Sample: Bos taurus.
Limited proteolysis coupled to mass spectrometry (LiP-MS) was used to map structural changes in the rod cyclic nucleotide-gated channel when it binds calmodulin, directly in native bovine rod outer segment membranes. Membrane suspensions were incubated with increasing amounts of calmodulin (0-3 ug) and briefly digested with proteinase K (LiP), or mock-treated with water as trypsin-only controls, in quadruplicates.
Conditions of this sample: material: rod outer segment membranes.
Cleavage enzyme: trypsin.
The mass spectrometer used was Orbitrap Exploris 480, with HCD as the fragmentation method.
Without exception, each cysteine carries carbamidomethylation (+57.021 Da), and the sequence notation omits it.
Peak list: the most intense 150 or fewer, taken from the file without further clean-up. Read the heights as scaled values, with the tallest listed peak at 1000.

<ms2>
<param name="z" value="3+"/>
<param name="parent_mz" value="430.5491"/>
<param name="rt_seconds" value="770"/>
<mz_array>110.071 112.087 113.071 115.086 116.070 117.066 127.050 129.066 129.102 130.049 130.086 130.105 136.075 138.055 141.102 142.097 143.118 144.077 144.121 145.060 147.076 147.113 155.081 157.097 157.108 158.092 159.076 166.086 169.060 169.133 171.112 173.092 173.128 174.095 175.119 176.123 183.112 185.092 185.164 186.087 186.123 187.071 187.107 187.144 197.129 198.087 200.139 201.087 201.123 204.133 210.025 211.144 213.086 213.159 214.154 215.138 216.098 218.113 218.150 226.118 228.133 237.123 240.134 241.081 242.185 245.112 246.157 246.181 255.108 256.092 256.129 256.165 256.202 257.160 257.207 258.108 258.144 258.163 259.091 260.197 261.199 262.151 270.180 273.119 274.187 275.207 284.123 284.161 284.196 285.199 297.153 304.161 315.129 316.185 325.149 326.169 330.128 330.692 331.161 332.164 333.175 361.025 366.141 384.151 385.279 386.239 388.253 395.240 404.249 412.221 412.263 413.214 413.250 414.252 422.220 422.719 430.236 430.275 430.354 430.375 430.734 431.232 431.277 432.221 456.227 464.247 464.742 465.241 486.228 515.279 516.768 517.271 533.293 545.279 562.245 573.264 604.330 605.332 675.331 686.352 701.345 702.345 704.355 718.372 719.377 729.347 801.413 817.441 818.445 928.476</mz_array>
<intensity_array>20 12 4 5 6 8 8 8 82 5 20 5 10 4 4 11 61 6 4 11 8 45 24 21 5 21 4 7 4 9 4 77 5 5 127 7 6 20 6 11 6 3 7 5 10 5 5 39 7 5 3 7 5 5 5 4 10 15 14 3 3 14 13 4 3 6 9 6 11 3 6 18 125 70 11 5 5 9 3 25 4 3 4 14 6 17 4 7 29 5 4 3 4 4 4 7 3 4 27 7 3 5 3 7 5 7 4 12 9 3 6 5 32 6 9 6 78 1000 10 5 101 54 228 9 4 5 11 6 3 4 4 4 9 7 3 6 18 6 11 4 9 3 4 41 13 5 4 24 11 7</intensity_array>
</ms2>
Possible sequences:
1. AEGSQVNAEEKK (prob. 0.99)
Mods: none; Elemental formula: C52H88N16O22; Precursor error: -0.3 ppm; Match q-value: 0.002; Protein match: Cell adhesion molecule 2 (CADM2, F1MEW6); Protein's organism: Bos taurus; Specificity: one end was not made by the enzyme; Order taken from the database: A1-E2, S4-Q5
Assignments: 129.102 y1-H2O, 130.086 y1-NH3, 130.105 y1-H2O isotope, 147.113 y1, 173.092 a2, 174.095 a2 isotope, 201.087 b2, 255.108 GSQ-H2O internal, 258.108 b3, 258.144 y4-H2O^2, 273.119 GSQ internal, 275.207 y2, 315.129 NAE internal, 330.128 AEE internal, 386.239 y3-H2O, 404.249 y3, 413.214 QVNA internal, 464.247 y8-H2O^2, 464.742 y8-NH3^2, 465.241 y8-NH3^2 isotope, 515.279 y4-H2O, 516.768 y9^2, 517.271 y9^2 isotope, 533.293 y4, 545.279 y10^2, 604.330 y5, 605.332 y5 isotope, 701.345 y6-NH3, 702.345 y6-NH3 isotope, 718.372 y6, 719.377 y6 isotope, 817.441 y7, 818.445 y7 isotope, 928.476 y8-NH3